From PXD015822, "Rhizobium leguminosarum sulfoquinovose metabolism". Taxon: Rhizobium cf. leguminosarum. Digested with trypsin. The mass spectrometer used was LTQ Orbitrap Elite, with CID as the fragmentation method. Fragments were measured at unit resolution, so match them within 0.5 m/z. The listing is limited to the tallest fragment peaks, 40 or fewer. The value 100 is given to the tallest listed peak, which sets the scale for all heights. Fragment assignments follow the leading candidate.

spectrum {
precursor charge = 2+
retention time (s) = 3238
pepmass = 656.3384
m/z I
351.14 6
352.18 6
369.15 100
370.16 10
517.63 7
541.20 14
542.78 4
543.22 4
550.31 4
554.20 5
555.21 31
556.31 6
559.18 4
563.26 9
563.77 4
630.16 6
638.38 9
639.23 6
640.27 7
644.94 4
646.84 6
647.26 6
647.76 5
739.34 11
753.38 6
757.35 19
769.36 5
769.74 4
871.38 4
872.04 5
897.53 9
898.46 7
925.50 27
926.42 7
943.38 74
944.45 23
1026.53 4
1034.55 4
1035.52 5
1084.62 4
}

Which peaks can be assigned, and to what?
351.14: y3-H2O
369.15: y3
370.16: y3 13C
541.20: b6-H2O
555.21: y4
556.31: y4 13C
559.18: b6
563.26: y10++
640.27: b7-H2O
647.26: parent-H2O++
739.34: b8-H2O
753.38: y6
757.35: b8
897.53: y8
925.50: b9-H2O
926.42: b9-H2O 13C
943.38: b9
944.45: b9 13C
1026.53: y9

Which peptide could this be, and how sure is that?
GEVEGSVVWPPR
Probability correct: 0.99

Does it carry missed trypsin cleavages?
None were missed.

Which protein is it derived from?
dITP/XTP pyrophosphatase (A4A59_10955, A0A154IP26, Rhizobium leguminosarum), residues 147 to 158; number of other genes with the same peptide: 9.